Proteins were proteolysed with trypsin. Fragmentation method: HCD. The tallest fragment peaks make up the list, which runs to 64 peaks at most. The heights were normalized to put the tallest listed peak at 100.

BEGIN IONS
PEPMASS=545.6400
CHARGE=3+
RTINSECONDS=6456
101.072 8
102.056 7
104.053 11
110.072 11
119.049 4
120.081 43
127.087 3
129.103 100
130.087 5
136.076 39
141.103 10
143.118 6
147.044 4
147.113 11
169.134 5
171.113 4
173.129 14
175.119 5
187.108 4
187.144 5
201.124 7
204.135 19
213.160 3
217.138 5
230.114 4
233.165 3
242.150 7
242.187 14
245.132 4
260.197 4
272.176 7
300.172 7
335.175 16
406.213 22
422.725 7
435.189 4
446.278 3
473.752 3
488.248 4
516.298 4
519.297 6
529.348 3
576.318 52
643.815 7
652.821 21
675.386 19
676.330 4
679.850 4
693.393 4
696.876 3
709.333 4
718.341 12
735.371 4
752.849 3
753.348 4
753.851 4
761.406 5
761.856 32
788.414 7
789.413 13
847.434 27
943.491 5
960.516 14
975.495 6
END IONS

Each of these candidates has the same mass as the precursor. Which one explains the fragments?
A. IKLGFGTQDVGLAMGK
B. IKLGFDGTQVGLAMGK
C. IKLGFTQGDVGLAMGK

C fits best. The b and y ions that match come to 10 for A, 10 for B and 13 for C.

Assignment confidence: 0.90
Fragment annotation:
y1 147.11
y2 204.14
y3 335.18
y4 406.21
y5 519.30
y6 576.32
y7 675.39
y9 847.43
y10 975.50
y10++ 488.25
y15++ 761.41
b2 242.19
b9 960.52
y1-H2O 129.10
y1-NH3 130.09
y2-NH3 187.11
b3-H2O++ 169.13
b9-NH3 943.49
internal-LG-CO 143.12
internal-LG 171.11
internal-TQ 230.11
internal-GLA 242.15
internal-KLGF 446.28
Q immonium 101.07
M immonium 104.05
F immonium 120.08